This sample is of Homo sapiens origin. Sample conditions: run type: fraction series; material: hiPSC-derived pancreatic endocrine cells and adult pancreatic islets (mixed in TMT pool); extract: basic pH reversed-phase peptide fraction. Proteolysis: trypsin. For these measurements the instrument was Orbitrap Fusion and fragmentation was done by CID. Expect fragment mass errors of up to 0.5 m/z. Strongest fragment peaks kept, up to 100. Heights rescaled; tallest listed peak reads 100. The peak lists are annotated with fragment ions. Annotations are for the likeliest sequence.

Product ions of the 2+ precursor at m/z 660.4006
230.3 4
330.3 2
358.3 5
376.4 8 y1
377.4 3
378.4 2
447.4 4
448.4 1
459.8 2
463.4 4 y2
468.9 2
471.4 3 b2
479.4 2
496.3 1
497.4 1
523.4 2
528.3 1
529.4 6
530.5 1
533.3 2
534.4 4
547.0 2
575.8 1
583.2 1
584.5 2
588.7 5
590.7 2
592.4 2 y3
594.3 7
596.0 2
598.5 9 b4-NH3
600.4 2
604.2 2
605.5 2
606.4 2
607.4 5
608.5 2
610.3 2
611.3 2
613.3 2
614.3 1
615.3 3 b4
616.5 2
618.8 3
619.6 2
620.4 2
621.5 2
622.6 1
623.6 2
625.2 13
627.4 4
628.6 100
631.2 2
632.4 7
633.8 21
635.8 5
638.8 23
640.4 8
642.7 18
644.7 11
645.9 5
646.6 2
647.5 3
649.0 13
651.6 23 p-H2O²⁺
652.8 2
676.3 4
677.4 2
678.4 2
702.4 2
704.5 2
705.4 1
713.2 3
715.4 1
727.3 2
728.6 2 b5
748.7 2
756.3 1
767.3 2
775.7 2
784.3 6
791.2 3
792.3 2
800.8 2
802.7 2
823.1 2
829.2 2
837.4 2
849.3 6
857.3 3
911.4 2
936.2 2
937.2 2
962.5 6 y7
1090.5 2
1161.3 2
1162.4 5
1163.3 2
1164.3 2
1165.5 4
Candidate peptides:
1) [TMT6plex]-QIGSLESK[TMT6plex], very likely
Elemental formula: C52[13C]8H104N12[15N]2O18
Explained intensity: 12%
Bonds covered: 6 of 7
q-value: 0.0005
Protein match: Small conductance calcium-activated potassium channel protein 3 (KCNN3, Q9UGI6)
Observed mass: 1318.787 Da
Order taken from the database: G3-S4